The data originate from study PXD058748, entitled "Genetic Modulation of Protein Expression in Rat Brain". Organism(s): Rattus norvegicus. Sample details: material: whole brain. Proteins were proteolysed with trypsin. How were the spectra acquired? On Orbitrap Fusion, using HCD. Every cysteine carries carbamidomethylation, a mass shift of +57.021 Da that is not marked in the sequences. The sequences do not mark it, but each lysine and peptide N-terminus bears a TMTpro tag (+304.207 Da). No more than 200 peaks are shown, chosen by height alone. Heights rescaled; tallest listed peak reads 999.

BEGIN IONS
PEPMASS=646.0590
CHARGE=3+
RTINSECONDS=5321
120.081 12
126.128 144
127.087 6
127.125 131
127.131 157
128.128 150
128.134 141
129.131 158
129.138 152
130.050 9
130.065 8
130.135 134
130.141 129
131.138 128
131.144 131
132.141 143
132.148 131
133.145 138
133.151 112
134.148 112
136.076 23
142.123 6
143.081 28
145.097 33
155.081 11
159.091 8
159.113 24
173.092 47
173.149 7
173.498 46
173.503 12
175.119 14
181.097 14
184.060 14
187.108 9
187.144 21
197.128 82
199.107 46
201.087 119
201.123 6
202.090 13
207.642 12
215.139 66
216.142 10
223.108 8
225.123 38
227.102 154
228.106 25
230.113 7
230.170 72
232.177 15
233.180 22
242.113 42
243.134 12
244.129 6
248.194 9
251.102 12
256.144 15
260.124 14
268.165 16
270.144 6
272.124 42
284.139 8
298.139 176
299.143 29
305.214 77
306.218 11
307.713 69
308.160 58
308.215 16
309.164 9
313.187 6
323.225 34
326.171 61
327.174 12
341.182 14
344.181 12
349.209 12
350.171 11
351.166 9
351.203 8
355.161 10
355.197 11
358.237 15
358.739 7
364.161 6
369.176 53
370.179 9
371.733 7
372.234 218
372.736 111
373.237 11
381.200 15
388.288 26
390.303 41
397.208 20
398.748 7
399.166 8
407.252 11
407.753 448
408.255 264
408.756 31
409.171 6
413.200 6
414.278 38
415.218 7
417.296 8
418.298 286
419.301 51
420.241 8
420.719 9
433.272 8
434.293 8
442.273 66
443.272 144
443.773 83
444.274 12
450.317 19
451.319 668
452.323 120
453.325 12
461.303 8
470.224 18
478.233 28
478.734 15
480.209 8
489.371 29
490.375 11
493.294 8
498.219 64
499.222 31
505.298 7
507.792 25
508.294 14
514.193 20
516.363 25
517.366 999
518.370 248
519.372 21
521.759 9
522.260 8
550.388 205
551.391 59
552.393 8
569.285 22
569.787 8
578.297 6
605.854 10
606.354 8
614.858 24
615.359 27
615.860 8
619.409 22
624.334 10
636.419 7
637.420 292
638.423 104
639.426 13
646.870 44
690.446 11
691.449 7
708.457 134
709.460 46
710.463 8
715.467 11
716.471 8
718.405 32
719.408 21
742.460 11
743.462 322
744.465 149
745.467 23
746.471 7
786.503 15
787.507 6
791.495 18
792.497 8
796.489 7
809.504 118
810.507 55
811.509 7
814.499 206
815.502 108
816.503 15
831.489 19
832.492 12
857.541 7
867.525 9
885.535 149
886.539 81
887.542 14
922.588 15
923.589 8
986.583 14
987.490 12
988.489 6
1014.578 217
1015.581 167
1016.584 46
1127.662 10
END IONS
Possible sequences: {"LVPEAAEITASVK": "99%"}
Formula: C75[13C]14H152N16[15N]4O26; Precursor mass error: +0.7 ppm; Explained intensity: 77%; Bonds covered: 11 of 12; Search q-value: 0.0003; Source protein: Protein RUFY3 (Rufy3, Q5FVJ0); Protein positions: 139-151; Organism: Rattus norvegicus; Precursor neutral mass: 1935.155 Da; Residues the ladder does not order: P3-E4
What each peak is:
- 126.128: reporter ion
- 127.125: reporter ion
- 127.131: reporter ion
- 128.128: reporter ion
- 128.134: reporter ion
- 129.131: reporter ion
- 129.138: reporter ion
- 130.135: reporter ion
- 130.141: reporter ion
- 131.138: reporter ion
- 131.144: reporter ion
- 132.141: reporter ion
- 132.148: reporter ion
- 133.145: reporter ion
- 133.151: reporter ion
- 134.148: reporter ion
- 143.081: int(AA)
- 145.097: int(TA-CO)
- 155.081: int(TA-H2O)
- 159.113: int(SV-CO)
- 173.092: int(TA)
- 187.108: int(SV)
- 187.144: int(IT-CO)
- 197.128: int(VP)
- 199.107: int(PE-CO)
- 201.087: int(EA)
- 202.090: int(EA)+i
- 215.139: int(IT)
- 216.142: int(IT)+i
- 225.123: int(EI-H2O)
- 227.102: int(PE)
- 228.106: int(PE)+i
- 242.113: int(TAS-H2O)
- 243.134: int(EI)
- 260.124: int(TAS)
- 272.124: int(EAA)
- 298.139: int(PEA)
- 299.143: int(PEA)+i
- 305.214: tag ion
- 306.218: tag ion+i
- 308.160: int(VPE-H2O)
- 309.164: int(VPE-H2O)+i
- 326.171: int(VPE)
- 327.174: int(VPE)+i
- 344.181: int(EIT)
- 369.176: int(PEAA)
- 370.179: int(PEAA)+i
- 390.303: a1
- 397.208: int(VPEA)
- 415.218: int(AEIT)
- 418.298: b1
- 419.301: b1+i
- 434.293: y1-NH3
- 451.319: y1
- 452.323: y1+i
- 453.325: y1+2i
- 489.371: a2
- 490.375: a2+i
- 498.219: int(PEAAE)
- 499.222: int(PEAAE)+i
- 517.366: b2
- 518.370: b2+i
- 519.372: b2+2i
- 550.388: y2
- 551.391: y2+i
- 552.393: y2+2i
- 619.409: y3-H2O
- 637.420: y3
- 638.423: y3+i
- 639.426: y3+2i
- 690.446: y4-H2O
- 691.449: y4-H2O+i
- 708.457: y4
- 709.460: y4+i
- 710.463: y4+2i
- 715.467: a4
- 716.471: a4+i
- 743.462: b4
- 744.465: b4+i
- 745.467: b4+2i
- 746.471: b4+3i
- 786.503: a5
- 787.507: a5+i
- 791.495: y5-H2O
- 792.497: y5-H2O+i
- 796.489: b5-H2O
- 809.504: y5
- 810.507: y5+i
- 811.509: y5+2i
- 814.499: b5
- 815.502: b5+i
- 816.503: b5+2i
- 857.541: a6
- 867.525: b6-H2O
- 885.535: b6
- 886.539: b6+i
- 887.542: b6+2i
- 922.588: y6
- 923.589: y6+i
- 986.583: a7
- 1014.578: b7
- 1015.581: b7+i
- 1016.584: b7+2i
- 1127.662: b8